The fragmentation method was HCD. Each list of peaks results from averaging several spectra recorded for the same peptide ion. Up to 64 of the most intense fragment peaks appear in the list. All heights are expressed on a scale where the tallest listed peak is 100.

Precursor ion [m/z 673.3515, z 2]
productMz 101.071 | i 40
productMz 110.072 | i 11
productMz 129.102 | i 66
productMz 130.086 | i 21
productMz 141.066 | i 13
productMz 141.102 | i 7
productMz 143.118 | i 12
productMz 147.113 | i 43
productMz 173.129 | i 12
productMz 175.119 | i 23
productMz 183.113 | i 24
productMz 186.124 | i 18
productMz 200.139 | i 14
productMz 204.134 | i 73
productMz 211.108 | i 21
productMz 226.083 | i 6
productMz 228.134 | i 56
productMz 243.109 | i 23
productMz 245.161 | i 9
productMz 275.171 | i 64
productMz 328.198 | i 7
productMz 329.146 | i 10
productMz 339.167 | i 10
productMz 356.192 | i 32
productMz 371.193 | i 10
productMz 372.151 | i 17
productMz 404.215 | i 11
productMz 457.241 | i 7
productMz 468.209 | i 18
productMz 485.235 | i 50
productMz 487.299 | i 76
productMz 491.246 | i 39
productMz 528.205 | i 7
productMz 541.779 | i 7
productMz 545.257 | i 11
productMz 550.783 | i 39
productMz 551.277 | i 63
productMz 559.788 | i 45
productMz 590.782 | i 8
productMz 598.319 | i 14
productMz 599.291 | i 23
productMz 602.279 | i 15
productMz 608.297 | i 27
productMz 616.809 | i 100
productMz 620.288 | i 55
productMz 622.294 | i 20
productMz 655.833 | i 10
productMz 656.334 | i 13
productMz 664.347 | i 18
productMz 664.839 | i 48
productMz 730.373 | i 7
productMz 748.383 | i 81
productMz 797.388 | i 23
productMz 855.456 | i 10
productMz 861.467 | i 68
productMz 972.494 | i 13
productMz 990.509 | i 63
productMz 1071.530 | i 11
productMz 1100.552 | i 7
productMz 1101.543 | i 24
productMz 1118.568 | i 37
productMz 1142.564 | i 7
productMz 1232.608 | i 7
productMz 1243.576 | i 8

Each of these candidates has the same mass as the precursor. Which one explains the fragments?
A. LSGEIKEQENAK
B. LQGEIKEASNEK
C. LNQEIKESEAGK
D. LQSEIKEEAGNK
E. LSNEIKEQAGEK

Option C. Matched b and y ions: 3 for A, 4 for B, 20 for C, 3 for D and 4 for E.

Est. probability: 99%
Annotated peaks: {"imm Q": 101.071, "y1-H2O": 129.102, "y1-NH3": 130.086, "y1": 147.113, "y2-H2O": 186.124, "a2": 200.139, "y2": 204.134, "b2-NH3": 211.108, "b2": 228.134, "internal NQ": 243.109, "y3": 275.171, "a3": 328.198, "b3-NH3": 339.167, "b3": 356.192, "internal QEI": 371.193, "internal NQE": 372.151, "y4": 404.215, "a4": 457.241, "b4-NH3": 468.209, "b4": 485.235, "y5": 491.246, "y10-H2O 2+": 550.783, "y10-NH3 2+": 551.277, "y10 2+": 559.788, "b5": 598.319, "y6-H2O": 602.279, "y11-NH3 2+": 608.297, "y11 2+": 616.809, "y6": 620.288, "p-H2O 2+": 664.347, "p-NH3 2+": 664.839, "y7-H2O": 730.373, "y7": 748.383, "b7": 855.456, "y8": 861.467, "y9-H2O": 972.494, "y9": 990.509, "b9": 1071.530, "y10-H2O": 1100.552, "y10-NH3": 1101.543, "y10": 1118.568, "b10": 1142.564, "y11": 1232.608}